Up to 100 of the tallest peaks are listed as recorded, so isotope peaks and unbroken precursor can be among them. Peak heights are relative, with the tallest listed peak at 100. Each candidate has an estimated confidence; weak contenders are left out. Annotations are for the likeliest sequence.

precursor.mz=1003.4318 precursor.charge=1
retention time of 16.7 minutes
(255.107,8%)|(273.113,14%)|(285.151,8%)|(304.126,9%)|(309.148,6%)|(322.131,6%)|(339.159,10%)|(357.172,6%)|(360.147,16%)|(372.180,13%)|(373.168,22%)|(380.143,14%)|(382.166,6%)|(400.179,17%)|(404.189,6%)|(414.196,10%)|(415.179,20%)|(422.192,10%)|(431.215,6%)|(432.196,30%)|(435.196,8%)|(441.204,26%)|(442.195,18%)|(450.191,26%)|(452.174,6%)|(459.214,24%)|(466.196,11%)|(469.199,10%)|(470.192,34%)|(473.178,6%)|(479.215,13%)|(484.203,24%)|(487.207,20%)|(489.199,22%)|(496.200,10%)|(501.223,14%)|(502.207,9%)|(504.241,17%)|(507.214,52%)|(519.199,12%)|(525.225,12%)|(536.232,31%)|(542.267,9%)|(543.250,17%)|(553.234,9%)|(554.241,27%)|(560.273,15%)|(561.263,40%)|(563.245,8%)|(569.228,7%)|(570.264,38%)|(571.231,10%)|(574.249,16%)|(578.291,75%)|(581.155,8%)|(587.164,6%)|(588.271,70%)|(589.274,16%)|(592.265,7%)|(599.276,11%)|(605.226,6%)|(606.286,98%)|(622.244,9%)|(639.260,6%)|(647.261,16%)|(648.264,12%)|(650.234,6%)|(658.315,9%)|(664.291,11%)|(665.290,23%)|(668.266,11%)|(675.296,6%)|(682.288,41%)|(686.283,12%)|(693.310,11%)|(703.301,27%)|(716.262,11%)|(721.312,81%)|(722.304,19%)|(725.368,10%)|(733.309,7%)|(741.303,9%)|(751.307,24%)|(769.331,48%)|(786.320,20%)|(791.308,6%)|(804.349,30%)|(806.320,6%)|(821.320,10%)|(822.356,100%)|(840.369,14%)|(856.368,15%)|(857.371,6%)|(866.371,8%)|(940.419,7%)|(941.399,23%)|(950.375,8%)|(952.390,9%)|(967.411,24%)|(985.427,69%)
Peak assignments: 255.107 (int SQG-18) | 273.113 (int SQG) | 285.151 (int QGV) | 322.131 (b3) | 360.147 (int SSQG) | 372.180 (int SQGV) | 373.168 (int GVDT) | 380.143 (y3-18) | 400.179 (int QGVD) | 432.196 (b4-18) | 450.191 (b4) | 479.215 (y4-18) | 489.199 (b5-18) | 507.214 (b5) | 536.232 (y5-18) | 554.241 (y5) | 578.291 (a6) | 588.271 (b6-18) | 589.274 (b6-18 M+1) | 606.286 (b6) | 664.291 (y6-18) | 665.290 (y6-17) | 682.288 (y6) | 693.310 (a7) | 703.301 (b7-18) | 721.312 (b7) | 722.304 (b7 M+1) | 751.307 (y7-18) | 769.331 (y7) | 804.349 (b8-18) | 822.356 (b8) | 856.368 (y8) | 857.371 (y8 M+1) | 985.427 (p-18)
Best hit: FSSQGVDTY
Confidence in the match: very high, 99%
Not ruled out: none found
Molecular formula: C44H62N10O17
Theoretical neutral mass: 1002.4294 Da
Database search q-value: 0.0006
Protein: Macrophage colony-stimulating factor 1 receptor (CSF1R, P07333)
Residues the ladder does not order: none

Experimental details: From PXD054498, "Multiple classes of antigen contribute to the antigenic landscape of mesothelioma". Sample source (organism): Homo sapiens. Sample conditions: material: pleural effusion cells; clinical group: epithelioid malignant pleural mesothelioma; extract: HLA class I peptides (W6/32 immunoprecipitation). Digestion: none; peptides measured without protease treatment. Data acquired on Bruker Daltonics timsTOF series.